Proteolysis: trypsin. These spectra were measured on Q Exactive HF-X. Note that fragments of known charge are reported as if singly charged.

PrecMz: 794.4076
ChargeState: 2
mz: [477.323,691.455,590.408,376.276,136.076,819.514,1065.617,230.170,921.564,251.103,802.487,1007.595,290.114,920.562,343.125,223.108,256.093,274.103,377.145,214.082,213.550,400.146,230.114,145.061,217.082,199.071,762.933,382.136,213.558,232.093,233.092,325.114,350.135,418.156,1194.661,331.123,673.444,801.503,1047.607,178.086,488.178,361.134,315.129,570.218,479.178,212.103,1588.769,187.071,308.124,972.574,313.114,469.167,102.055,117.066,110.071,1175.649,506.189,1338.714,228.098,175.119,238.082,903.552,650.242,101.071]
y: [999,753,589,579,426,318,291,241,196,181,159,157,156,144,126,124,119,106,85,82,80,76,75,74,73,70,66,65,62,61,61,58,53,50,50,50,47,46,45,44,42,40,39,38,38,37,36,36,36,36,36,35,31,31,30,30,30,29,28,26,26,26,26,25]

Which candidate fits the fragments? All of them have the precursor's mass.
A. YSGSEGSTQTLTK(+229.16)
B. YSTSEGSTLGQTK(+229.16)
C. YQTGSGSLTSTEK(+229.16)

Answer: A

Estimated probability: 0.99
Labelled peaks:
y1	376.276
y2	477.323
y3	590.408
y4	691.455
y5	819.514
y6	920.562
y7	1007.595
b2	251.103
b3	308.124
y4-H2O	673.444
y5-H2O	801.503
y5-NH3	802.487
y9-H2O	1175.649
b2-H2O	233.092
b3-H2O	290.114
b4-H2O	377.145
b5-H2O	506.189
b7-H2O	650.242
a2	223.108
internal SG-CO	117.066
internal SG	145.061
internal EG	187.071
internal SE-H2O	199.071
internal TQ-H2O	212.103
internal SGS-H2O	214.082
internal SE	217.082
internal TQ	230.114
internal SGS	232.093
internal GSE-H2O	256.093
internal GSE	274.103
internal GSEG	331.123
internal SGSE	361.134
imm. Q	101.071
imm. E	102.055
imm. Y	136.076
intact tag	230.170